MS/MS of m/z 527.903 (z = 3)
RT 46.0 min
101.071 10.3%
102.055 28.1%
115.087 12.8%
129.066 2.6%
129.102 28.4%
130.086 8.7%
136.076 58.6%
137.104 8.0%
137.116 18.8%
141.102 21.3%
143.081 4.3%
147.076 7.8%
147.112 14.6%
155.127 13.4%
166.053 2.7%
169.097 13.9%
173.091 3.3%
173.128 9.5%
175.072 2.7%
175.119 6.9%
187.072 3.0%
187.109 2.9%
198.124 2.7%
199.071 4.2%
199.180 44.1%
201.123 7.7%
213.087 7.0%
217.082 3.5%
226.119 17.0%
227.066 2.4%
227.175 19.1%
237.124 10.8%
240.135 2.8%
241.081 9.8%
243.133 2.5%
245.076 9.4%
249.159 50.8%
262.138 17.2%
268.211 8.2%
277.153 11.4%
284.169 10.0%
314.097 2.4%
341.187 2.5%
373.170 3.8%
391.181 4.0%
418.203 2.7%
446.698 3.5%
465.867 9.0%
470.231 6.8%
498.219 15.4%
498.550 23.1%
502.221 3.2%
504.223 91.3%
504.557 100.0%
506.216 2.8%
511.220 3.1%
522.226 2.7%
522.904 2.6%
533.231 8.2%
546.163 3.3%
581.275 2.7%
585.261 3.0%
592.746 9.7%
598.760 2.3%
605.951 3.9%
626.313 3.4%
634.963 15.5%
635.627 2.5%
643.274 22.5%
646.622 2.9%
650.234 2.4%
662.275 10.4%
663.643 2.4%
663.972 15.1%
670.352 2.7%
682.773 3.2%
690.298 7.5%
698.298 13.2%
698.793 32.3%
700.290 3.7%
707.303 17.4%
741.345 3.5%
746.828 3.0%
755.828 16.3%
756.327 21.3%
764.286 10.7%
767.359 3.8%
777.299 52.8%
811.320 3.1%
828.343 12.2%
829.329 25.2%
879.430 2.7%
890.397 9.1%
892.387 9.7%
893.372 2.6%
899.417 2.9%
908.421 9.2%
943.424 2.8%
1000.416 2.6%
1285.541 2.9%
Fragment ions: 147.112 = y1; 262.138 = y2; 391.181 = y3; 764.286 = y6; 892.387 = y7; 446.698 = y7²⁺; 511.220 = y8²⁺; 592.746 = y9²⁺; 1285.541 = y10; 643.274 = y10²⁺; 707.303 = y11²⁺; 755.828 = y12²⁺; 504.223 = y12³⁺; 169.097 = b2; 129.102 = y1-H2O; 130.086 = y1-NH3; 373.170 = y3-H2O; 698.298 = y11-H2O²⁺; 698.793 = y11-NH3²⁺; 746.828 = y12-H2O²⁺; 141.102 = a2; 522.226 = p-NH3³⁺; 101.071 = imm(Q); 102.055 = imm(E); 136.076 = imm(Y); 504.557 = y12³⁺ iso1; 756.327 = y12²⁺ iso1
Plausible peptides:
* APQTYEKEEDEDK (confidence 99%)
Mods: none
From protein: AT-rich interactive domain-containing protein 1B (ARID1B, Q8NFD5)
Protein positions: 2061-2073
Protein's organism: Homo sapiens

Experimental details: The origin of the sample is Homo sapiens. Conditions of this sample: material: prostate tissue (FFPE); method: Super-SILAC spike-in, Q Exactive; extract: whole cell protein extract, FASP, SAX fractionated. Protein cleavage by trypsin. Fragmentation technique: HCD.